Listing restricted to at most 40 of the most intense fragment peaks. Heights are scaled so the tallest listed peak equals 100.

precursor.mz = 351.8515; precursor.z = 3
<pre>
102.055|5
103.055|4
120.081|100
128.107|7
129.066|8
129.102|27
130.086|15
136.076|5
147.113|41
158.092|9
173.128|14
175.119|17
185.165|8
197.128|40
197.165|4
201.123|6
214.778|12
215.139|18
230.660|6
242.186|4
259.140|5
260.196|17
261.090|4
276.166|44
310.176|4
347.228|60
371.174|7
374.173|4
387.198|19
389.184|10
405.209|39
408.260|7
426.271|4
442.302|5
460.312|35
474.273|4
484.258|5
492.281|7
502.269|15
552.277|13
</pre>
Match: KMELFETR
Probability: 0.99
Next best: none
Modifications: none
Chemical formula: C46H76N12O14S
Theoretical neutral mass: 1052.5325 Da
Precursor mass error: +0.2 ppm
Share of listed intensity explained: 46%
Cleavages seen: 5 of 7
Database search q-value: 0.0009
Fragment annotation:
175.119,y1
276.166,y2
405.209,y3
552.277,y4
389.184,b3
502.269,b4
158.092,y1-17
259.140,y2-17
387.198,y3-18
371.174,b3-18
484.258,b4-18
474.273,a4
261.090,internal ME
374.173,internal MEL
102.055,imm. E
120.081,imm. F

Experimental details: Biological source: Nautilia sp. PV-1. Cells lysed in Laemmli buffer with sonication and urea, SDS-PAGE gel bands trypsin-digested, peptides desalted on a precolumn and separated on a 75 µm nano column; label-free spectral counting on Q Exactive HF with nanoelectrospray. The sample: strain: PV-1; material: cells; genome: NZ_CP026530. The protein sample was treated with trypsin for digestion. Spectrometer: Q Exactive HF.